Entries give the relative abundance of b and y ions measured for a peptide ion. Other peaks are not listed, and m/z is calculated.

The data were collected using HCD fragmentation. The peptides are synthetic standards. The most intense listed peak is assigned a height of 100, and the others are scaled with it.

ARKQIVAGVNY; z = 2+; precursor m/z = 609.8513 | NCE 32
1037.621[22] <b10>
923.578[100] <b9>
824.510[72] <b8>
767.489[52] <b7>
696.452[79] <b6>
622.320[2] <y6>
597.383[37] <b5>
523.251[6] <y5>
519.314[58] <b10++>
484.299[18] <b4>
462.293[27] <b9++>
452.214[3] <y4>
412.759[39] <b8++>
395.193[4] <y3>
384.248[11] <b7++>
348.729[10] <b6++>
296.124[94] <y2>
182.081[41] <y1>

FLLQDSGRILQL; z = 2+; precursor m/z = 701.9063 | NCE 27
1271.711[3] <b11>
1255.737[3] <y11>
1143.652[87] <b10>
1142.653[69] <y10>
1030.568[49] <b9>
1029.569[88] <y9>
917.484[11] <b8>
901.510[86] <y8>
786.483[31] <y7>
699.451[16] <y6>
642.430[2] <y5>
636.359[29] <b11++>
628.372[3] <y11++>
617.329[6] <b5>
572.330[20] <b10++>
571.830[31] <y10++>
515.788[17] <b9++>
515.288[9] <y9++>
502.302[11] <b4>
486.329[2] <y4>
459.246[8] <b8++>
374.244[23] <b3>
373.245[7] <y3>
261.160[100] <b2>
260.160[27] <y2>
132.102[3] <y1>

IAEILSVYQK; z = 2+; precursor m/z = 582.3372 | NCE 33
1050.583[48] <y9>
979.546[62] <y8>
850.503[49] <y7>
737.419[96] <y6>
624.335[82] <y5>
537.303[25] <y4>
438.235[61] <y3>
427.255[16] <b4>
369.213[1] <y6++>
314.171[85] <b3>
275.171[22] <y2>
185.128[100] <b2>
147.113[13] <y1>